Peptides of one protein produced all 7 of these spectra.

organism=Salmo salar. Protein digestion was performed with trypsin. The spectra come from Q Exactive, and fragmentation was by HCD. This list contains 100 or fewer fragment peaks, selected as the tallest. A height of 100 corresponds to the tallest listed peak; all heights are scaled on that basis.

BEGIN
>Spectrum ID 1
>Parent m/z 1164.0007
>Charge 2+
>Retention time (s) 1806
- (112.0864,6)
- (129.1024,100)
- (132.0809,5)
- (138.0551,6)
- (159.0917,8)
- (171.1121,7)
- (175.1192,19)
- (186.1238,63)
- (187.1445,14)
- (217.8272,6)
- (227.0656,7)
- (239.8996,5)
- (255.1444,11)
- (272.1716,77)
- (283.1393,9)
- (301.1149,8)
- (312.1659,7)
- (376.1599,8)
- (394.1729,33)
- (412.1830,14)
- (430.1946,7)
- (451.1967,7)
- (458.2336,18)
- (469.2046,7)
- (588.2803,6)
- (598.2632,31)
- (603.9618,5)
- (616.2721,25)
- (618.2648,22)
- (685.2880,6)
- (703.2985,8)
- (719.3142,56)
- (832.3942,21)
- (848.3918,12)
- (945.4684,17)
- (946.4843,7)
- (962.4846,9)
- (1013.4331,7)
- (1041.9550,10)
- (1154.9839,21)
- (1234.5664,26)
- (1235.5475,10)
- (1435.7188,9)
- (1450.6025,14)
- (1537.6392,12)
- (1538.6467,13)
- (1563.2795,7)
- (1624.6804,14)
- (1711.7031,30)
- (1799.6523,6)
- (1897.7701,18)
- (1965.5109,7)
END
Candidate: EDGKWSSSTDC(cam)ELITC(cam)GEPR
How sure: 0.99
Matched peaks: 112.0864 R-17 immonium, 159.0917 W immonium, 175.1192 y1, 186.1238 int. GK, 227.0656 b2-18, 255.1444 y2-17, 272.1716 y2, 412.1830 b4-18, 430.1946 b4, 458.2336 y4, 598.2632 b5-18, 616.2721 b5, 618.2648 y5, 685.2880 b6-18, 703.2985 b6, 719.3142 y6, 832.3942 y7, 945.4684 y8, 1041.9550 y18^2, 1154.9839 parent-18^2, 1234.5664 y10, 1450.6025 y12, 1537.6392 y13, 1538.6467 y13 M+1, 1624.6804 y14, 1711.7031 y15, 1897.7701 y16

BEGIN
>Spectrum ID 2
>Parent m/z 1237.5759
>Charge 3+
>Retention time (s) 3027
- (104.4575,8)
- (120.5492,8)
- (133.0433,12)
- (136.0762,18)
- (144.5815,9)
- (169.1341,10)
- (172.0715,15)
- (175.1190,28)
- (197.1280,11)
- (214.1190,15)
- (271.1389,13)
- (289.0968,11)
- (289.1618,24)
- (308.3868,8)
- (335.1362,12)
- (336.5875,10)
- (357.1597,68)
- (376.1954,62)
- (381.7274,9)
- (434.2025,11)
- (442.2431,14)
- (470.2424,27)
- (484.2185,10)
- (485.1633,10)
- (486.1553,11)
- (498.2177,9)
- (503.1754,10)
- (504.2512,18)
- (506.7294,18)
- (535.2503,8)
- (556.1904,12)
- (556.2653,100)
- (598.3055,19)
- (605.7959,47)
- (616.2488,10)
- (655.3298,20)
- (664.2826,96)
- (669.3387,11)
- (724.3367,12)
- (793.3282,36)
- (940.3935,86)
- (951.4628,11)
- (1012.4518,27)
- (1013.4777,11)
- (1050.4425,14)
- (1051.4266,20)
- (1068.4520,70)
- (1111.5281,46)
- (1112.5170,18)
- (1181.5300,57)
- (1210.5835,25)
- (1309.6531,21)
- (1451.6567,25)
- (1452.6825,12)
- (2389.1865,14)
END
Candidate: C(cam)PVIQANDNVVVIGNSEDATYGNVIQFEC(cam)QSNR
How sure: 0.99
Matched peaks: 133.0433 a1, 136.0762 Y immonium, 169.1341 int. PV-28, 172.0715 int. GN, 175.1190 y1, 197.1280 int. PV, 214.1190 int. NV, 271.1389 int. GNV, 289.0968 int. C(cam)Q, 289.1618 y2, 335.1362 int. YGN, 357.1597 b3, 376.1954 y3, 434.2025 int. YGNV, 470.2424 b4, 504.2512 y4, 598.3055 b5, 664.2826 y5, 669.3387 b6, 793.3282 y6, 940.3935 y7, 1012.4518 b9, 1050.4425 y8-18, 1051.4266 y8-17, 1068.4520 y8, 1111.5281 b10, 1181.5300 y9, 1210.5835 b11, 1309.6531 b12, 1451.6567 y12

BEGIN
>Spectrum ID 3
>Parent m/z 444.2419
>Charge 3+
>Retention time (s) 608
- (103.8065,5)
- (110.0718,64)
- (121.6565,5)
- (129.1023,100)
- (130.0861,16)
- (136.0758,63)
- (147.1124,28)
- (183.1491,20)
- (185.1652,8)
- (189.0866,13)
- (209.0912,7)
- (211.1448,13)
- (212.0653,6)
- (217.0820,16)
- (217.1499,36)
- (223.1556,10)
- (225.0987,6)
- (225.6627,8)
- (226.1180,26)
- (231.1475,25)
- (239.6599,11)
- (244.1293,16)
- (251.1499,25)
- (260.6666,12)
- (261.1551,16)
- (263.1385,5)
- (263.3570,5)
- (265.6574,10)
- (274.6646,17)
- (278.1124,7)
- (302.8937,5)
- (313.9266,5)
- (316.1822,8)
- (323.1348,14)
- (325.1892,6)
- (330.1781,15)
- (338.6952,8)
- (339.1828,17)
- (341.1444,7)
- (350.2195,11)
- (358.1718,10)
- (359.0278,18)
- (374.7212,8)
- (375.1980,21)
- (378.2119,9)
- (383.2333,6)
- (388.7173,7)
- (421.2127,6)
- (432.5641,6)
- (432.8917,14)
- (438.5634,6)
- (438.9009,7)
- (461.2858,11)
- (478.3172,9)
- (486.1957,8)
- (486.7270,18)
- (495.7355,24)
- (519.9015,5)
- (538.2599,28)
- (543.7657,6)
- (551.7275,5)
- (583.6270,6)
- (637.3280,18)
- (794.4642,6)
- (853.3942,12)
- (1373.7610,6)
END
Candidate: KVLHSEVYNNK
How sure: 0.99
Matched peaks: 110.0718 H immonium, 129.1023 y1-18, 130.0861 y1-17, 136.0758 Y immonium, 147.1124 y1, 189.0866 int. SE-28, 211.1448 b2-17, 217.0820 int. SE, 223.1556 int. LH-28, 225.0987 int. HS, 231.1475 b4-17^2, 239.6599 b4^2, 244.1293 y2-17, 251.1499 int. LH, 261.1551 y2, 263.1385 int. VY, 274.6646 b5-17^2, 278.1124 int. YN, 338.6952 b6-18^2, 339.1828 b6-17^2, 350.2195 int. VLH, 358.1718 y3-17, 375.1980 y3, 388.7173 b7-17^2, 438.5634 parent-17^3, 438.9009 parent-17^3 M+1, 461.2858 b4-17, 478.3172 b4, 486.7270 y8-18^2, 495.7355 y8^2, 538.2599 y4, 543.7657 y9-17^2, 637.3280 y5

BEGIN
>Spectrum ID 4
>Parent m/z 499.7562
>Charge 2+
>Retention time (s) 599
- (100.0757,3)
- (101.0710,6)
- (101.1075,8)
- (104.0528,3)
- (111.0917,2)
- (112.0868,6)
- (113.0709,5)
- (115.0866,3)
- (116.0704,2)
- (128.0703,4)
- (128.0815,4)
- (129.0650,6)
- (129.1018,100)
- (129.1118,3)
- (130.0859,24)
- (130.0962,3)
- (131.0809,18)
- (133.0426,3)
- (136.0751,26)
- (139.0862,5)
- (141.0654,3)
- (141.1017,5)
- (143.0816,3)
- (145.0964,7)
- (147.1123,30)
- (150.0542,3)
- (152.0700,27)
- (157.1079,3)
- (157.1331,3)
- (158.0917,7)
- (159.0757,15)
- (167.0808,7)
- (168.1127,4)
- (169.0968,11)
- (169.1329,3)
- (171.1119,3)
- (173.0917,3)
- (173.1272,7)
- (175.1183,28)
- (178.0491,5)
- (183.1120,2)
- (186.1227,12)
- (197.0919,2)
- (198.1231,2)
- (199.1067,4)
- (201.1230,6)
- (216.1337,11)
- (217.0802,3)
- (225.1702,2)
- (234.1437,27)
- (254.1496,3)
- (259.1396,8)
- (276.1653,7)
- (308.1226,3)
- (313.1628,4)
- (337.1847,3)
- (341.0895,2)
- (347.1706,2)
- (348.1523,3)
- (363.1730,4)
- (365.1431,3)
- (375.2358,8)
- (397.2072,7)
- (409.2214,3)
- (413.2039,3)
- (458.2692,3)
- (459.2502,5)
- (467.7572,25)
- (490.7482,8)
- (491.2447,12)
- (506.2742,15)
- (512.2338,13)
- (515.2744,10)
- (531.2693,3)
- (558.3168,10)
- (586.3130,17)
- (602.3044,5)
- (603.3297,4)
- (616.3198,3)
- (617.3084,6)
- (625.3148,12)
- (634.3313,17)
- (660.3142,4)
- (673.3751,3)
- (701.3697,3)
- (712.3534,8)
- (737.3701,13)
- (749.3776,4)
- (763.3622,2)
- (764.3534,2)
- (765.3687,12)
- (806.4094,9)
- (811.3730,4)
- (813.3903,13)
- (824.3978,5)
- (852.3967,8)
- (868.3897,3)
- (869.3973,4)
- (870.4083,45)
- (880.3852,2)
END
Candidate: KGYQM(ox)VTR
How sure: 0.98
Matched peaks: 101.0710 Q immonium, 101.1075 a1, 104.0528 M immonium, 112.0868 R-17 immonium, 129.1118 R immonium, 136.0751 Y immonium, 157.1079 y1-18, 158.0917 y1-17, 168.1127 b2-18, 169.0968 b2-17, 175.1183 y1, 186.1227 b2, 259.1396 y2-17, 276.1653 y2, 375.2358 y3, 458.2692 y4-64, 467.7572 parent-64^2, 490.7482 parent-18^2, 491.2447 parent-17^2, 806.4094 y7-64, 813.3903 y6, 824.3978 b7, 852.3967 y7-18, 870.4083 y7

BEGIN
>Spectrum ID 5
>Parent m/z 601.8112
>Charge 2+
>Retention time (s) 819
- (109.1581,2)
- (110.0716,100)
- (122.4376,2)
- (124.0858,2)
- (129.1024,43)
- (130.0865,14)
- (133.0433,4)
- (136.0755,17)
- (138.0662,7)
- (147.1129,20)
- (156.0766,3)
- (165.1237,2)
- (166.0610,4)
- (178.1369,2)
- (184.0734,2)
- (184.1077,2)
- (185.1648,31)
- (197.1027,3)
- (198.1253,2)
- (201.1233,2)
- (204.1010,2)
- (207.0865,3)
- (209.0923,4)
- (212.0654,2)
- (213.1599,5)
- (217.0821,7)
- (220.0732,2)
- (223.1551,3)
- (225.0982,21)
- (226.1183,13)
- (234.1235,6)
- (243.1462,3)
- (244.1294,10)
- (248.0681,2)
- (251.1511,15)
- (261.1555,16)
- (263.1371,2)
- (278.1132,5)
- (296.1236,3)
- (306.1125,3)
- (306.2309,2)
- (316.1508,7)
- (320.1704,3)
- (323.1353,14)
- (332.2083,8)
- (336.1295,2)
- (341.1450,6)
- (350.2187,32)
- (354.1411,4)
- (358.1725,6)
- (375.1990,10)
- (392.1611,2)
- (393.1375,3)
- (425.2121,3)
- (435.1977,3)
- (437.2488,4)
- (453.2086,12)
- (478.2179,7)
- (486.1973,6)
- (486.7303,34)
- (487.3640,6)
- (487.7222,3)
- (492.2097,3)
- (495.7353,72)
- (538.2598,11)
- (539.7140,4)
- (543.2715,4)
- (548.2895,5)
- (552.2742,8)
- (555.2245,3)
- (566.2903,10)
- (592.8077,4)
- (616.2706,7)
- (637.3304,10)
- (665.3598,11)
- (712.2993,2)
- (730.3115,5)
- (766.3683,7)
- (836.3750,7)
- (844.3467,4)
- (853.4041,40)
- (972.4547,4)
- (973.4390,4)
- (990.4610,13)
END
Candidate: VLHSEVYNNK
How sure: 0.99
Matched peaks: 110.0716 H immonium, 129.1024 y1-18, 130.0865 y1-17, 136.0755 Y immonium, 147.1129 y1, 185.1648 a2, 197.1027 int. HS-28, 207.0865 int. HS-18, 213.1599 b2, 217.0821 int. SE, 223.1551 int. LH-28, 225.0982 int. HS, 243.1462 y2-18, 244.1294 y2-17, 251.1511 int. LH, 261.1555 y2, 263.1371 int. VY, 278.1132 int. YN, 316.1508 int. SEV, 332.2083 b3-18, 336.1295 int. HSE-18, 350.2187 b3, 354.1411 int. HSE, 358.1725 y3-17, 375.1990 y3, 437.2488 b4, 453.2086 int. HSEV, 486.7303 y8-18^2, 495.7353 y8^2, 538.2598 y4, 543.2715 y9-18^2, 548.2895 b5-18, 552.2742 y9^2, 566.2903 b5, 592.8077 parent-18^2, 637.3304 y5, 665.3598 b6, 766.3683 y6, 836.3750 y7-17, 853.4041 y7, 972.4547 y8-18, 973.4390 y8-17, 990.4610 y8

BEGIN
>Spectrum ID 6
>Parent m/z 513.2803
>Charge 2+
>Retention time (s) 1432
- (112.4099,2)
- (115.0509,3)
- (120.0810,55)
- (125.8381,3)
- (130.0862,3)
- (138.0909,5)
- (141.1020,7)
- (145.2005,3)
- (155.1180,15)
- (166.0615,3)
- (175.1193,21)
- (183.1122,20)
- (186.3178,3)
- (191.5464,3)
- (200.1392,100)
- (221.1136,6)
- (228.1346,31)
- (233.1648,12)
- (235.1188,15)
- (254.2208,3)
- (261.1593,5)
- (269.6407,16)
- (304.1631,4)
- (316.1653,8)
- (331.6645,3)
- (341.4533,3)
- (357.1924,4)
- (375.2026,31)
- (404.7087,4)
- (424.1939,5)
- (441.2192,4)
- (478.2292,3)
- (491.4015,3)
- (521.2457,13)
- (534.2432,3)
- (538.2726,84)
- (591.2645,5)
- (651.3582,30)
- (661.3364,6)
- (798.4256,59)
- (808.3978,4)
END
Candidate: NLFLPHER
How sure: 0.99
Matched peaks: 120.0810 F immonium, 175.1193 y1, 200.1392 a2, 228.1346 b2, 233.1648 int. LF-28, 235.1188 int. PH, 261.1593 int. LF, 269.6407 y4^2, 304.1631 y2, 357.1924 b3-18, 375.2026 b3, 424.1939 y3-17, 441.2192 y3, 521.2457 y4-17, 538.2726 y4, 651.3582 y5, 798.4256 y6

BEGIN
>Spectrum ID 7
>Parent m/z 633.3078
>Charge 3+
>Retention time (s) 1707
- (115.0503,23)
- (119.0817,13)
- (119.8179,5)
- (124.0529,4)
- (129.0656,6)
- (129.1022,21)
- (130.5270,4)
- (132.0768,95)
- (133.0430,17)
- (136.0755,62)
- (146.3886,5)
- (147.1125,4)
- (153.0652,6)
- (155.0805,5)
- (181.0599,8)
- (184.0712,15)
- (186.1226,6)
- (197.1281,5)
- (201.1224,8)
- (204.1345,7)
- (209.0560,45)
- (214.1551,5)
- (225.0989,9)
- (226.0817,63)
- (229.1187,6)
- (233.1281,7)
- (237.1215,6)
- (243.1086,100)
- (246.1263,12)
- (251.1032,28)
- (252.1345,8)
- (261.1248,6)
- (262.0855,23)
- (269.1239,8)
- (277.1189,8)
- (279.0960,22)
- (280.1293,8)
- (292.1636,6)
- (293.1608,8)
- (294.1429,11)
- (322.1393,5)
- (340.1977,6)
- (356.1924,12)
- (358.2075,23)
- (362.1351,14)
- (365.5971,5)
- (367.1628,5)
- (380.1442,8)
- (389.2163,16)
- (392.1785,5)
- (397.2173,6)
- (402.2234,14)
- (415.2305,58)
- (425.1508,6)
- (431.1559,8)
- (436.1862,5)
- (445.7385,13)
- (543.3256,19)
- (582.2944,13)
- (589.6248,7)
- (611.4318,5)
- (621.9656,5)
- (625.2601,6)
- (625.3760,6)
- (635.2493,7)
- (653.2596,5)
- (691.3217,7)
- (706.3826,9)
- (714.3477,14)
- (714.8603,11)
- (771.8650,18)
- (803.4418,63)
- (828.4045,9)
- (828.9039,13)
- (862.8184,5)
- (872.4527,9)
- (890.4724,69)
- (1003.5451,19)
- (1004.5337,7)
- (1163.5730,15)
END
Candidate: NQIDYTC(cam)ISPYKGPGGK
How sure: 0.99
Matched peaks: 115.0503 int. GG, 129.1022 y1-18, 133.0430 C(cam) immonium, 136.0755 Y immonium, 147.1125 y1, 155.0805 int. GP, 186.1226 y2-18, 201.1224 int. IS, 204.1345 y2, 225.0989 b2-18, 226.0817 b2-17, 229.1187 int. ID, 233.1281 int. PY-28, 243.1086 b2, 251.1032 int. DY-28, 261.1248 int. PY, 262.0855 int. TC(cam), 269.1239 int. GPGG, 279.0960 int. DY, 292.1636 int. YK, 340.1977 y4-18, 356.1924 b3, 358.2075 y4, 362.1351 int. DYT-18, 380.1442 int. DYT, 389.2163 int. PYK, 392.1785 int. IDY, 402.2234 y8^2, 415.2305 y5, 425.1508 int. YTC(cam), 445.7385 y9^2, 543.3256 y6, 582.2944 y11^2, 706.3826 y7, 714.3477 y13^2, 771.8650 y14^2, 803.4418 y8, 828.4045 y15^2, 828.9039 y15^2 M+1, 872.4527 y9-18, 890.4724 y9, 1003.5451 y10, 1163.5730 y11

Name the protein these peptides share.
Complement factor H (LOC106595673, A0ABM3CBC1).

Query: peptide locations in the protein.
KGYQMVTR (118-125), CPVIQANDNVVVIGNSEDATYGNVIQFECQSNR (148-180), NLFLPHER (289-296), EDGKWSSSTDCELITCGEPR (321-340), KVLHSEVYNNK (531-541), VLHSEVYNNK (532-541), NQIDYTCISPYKGPGGK (663-679).

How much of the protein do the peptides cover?
97 of its 825 residues (12%).